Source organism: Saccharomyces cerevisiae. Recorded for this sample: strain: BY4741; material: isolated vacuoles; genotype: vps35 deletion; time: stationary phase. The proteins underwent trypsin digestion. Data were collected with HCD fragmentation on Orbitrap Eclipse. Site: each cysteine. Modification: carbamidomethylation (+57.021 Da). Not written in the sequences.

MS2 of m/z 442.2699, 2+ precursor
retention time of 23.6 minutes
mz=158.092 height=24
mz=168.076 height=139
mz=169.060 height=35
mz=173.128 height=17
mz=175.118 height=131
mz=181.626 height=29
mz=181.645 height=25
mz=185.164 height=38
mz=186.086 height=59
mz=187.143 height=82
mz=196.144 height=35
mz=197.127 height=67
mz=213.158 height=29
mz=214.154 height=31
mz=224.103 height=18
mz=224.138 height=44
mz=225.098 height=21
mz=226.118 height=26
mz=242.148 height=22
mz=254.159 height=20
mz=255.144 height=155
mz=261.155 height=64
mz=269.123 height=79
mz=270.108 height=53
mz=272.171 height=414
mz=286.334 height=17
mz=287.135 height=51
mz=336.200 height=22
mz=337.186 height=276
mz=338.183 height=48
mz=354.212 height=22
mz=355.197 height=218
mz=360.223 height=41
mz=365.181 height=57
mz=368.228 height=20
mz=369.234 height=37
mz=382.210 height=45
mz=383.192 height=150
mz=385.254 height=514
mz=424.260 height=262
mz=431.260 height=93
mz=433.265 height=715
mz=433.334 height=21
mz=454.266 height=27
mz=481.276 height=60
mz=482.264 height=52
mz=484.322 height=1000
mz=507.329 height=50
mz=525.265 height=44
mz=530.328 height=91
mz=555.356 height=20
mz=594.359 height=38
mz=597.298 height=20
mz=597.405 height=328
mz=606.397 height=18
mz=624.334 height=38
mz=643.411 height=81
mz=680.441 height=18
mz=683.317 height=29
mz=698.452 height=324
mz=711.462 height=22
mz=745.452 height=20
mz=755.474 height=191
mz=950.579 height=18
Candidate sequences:
  QGTIVIPR: 0.99
PTMs: none
Chemical formula: C39H70N12O11
Cleavages seen: 7 of 7
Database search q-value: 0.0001
Protein match: D-arabinose dehydrogenase [NAD(P)+] heavy chain (ARA1, P38115)
Residues: 278-285
Measured neutral mass: 882.525 Da
Order not shown by the fragments: none
Labelled peaks:
mz=158.092 height=24 label=a2
mz=168.076 height=139 label=b2-H2O
mz=169.060 height=35 label=b2-NH3
mz=173.128 height=17 label=?
mz=175.118 height=131 label=y1
mz=181.626 height=29 label=?
mz=181.645 height=25 label=?
mz=185.164 height=38 label=int(IV-CO)
mz=186.086 height=59 label=b2
mz=187.143 height=82 label=?
mz=196.144 height=35 label=?
mz=197.127 height=67 label=?
mz=213.158 height=29 label=int(IV)
mz=214.154 height=31 label=?
mz=224.103 height=18 label=?
mz=224.138 height=44 label=?
mz=225.098 height=21 label=?
mz=226.118 height=26 label=?
mz=242.148 height=22 label=?
mz=254.159 height=20 label=y2-H2O
mz=255.144 height=155 label=y2-NH3
mz=261.155 height=64 label=?
mz=269.123 height=79 label=b3-H2O
mz=270.108 height=53 label=b3-NH3
mz=272.171 height=414 label=y2
mz=286.334 height=17 label=?
mz=287.135 height=51 label=b3
mz=336.200 height=22 label=?
mz=337.186 height=276 label=?
mz=338.183 height=48 label=?
mz=354.212 height=22 label=?
mz=355.197 height=218 label=?
mz=360.223 height=41 label=?
mz=365.181 height=57 label=?
mz=368.228 height=20 label=y3-NH3
mz=369.234 height=37 label=y7-H2O++
mz=382.210 height=45 label=b4-H2O
mz=383.192 height=150 label=b4-NH3
mz=385.254 height=514 label=y3
mz=424.260 height=262 label=?
mz=431.260 height=93 label=?
mz=433.265 height=715 label=p-H2O++
mz=433.334 height=21 label=?
mz=454.266 height=27 label=?
mz=481.276 height=60 label=b5-H2O
mz=482.264 height=52 label=b5-NH3
mz=484.322 height=1000 label=y4
mz=507.329 height=50 label=?
mz=525.265 height=44 label=?
mz=530.328 height=91 label=?
mz=555.356 height=20 label=?
mz=594.359 height=38 label=b6-H2O
mz=597.298 height=20 label=?
mz=597.405 height=328 label=y5
mz=606.397 height=18 label=?
mz=624.334 height=38 label=?
mz=643.411 height=81 label=?
mz=680.441 height=18 label=y6-H2O
mz=683.317 height=29 label=?
mz=698.452 height=324 label=y6
mz=711.462 height=22 label=?
mz=745.452 height=20 label=?
mz=755.474 height=191 label=y7
mz=950.579 height=18 label=?